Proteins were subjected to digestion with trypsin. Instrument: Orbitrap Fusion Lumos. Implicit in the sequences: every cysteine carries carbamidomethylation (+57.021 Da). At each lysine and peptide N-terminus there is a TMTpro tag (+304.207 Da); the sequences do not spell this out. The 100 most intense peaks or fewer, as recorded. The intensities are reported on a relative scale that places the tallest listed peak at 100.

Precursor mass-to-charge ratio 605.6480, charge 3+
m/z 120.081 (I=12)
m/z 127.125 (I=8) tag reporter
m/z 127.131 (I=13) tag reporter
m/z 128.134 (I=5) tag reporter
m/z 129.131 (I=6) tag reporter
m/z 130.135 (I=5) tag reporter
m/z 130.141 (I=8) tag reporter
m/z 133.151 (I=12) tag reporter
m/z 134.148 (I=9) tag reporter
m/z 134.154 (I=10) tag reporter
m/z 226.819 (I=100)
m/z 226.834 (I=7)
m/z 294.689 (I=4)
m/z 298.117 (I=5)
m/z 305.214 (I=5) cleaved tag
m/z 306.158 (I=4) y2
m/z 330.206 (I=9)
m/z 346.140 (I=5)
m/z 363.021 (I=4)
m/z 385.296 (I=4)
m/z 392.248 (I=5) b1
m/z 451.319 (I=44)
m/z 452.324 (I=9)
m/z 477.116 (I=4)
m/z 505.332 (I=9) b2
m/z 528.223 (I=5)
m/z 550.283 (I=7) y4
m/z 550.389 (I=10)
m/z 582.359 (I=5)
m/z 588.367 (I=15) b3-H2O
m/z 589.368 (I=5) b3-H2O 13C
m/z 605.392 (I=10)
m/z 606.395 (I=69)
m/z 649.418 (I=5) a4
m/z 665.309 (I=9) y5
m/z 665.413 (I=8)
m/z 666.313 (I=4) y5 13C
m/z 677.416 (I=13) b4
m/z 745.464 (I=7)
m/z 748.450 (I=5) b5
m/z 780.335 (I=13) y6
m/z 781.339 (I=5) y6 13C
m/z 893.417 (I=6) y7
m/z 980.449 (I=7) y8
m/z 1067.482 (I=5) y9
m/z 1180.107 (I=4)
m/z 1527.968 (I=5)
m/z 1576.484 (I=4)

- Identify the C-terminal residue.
  Arginine (R).

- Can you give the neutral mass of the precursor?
  1813.922 Da, the result of (m/z minus 1.00728) times 3.

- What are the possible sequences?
  SLTAASSLDDMLMR
Confidence: 99%
Also possible: n/a

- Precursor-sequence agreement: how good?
  By calculation the m/z is 605.6486, which means an error of -0.9 ppm.

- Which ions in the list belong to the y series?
  y2, y4, y5, y6, y7, y8 and y9.

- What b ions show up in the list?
  b1, b2, b4 and b5.

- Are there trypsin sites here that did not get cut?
  No, none.